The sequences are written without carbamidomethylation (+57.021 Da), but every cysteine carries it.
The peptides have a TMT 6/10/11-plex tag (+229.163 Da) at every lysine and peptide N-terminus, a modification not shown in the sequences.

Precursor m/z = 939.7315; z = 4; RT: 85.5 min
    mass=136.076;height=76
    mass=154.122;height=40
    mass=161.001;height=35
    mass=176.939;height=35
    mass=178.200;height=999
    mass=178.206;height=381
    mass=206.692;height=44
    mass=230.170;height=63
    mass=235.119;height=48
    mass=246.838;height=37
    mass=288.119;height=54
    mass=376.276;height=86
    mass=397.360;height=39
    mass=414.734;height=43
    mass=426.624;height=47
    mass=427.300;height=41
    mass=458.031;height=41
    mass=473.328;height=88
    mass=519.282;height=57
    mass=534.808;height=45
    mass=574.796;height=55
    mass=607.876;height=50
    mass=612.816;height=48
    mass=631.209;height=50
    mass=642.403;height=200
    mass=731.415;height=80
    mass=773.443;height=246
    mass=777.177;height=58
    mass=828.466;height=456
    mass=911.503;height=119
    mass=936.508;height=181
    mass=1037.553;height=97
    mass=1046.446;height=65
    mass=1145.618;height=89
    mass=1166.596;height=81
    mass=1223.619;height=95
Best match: AIIDMYTEGVADLEIMILYYPHM[Oxidation]PPEEK [50%]; alternatively AIIDMYTEGVADLEIM[Oxidation]ILYYPHMPPEEK [40%]
Organism: Mus musculus; Observed mass: 3754.897 Da
Peaks accounted for (top candidate): {"Imm-Y": 136.076, "whole tag": 230.170, "int(TEG)": 288.119, "y1": 376.276, "y5++": 414.734, "b4": 642.403, "y4": 731.415, "b5": 773.443, "y5": 828.466, "y6-CH4SO": 911.503, "b6": 936.508, "b7": 1037.553, "y8-CH4SO": 1145.618, "b8": 1166.596, "b9": 1223.619}

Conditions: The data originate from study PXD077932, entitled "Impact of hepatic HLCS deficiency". Source species: Mus musculus. Sample conditions: run type: fraction series; material: liver; genotype: Hlcs floxed; time: 24 h fasted; tmt mix: eGFP-injected control and iCre-injected Hlcs liver knockout; fraction: 10. Protease used: trypsin. The peptide ions were fragmented by HCD; the mass spectrometer was Orbitrap Fusion Lumos.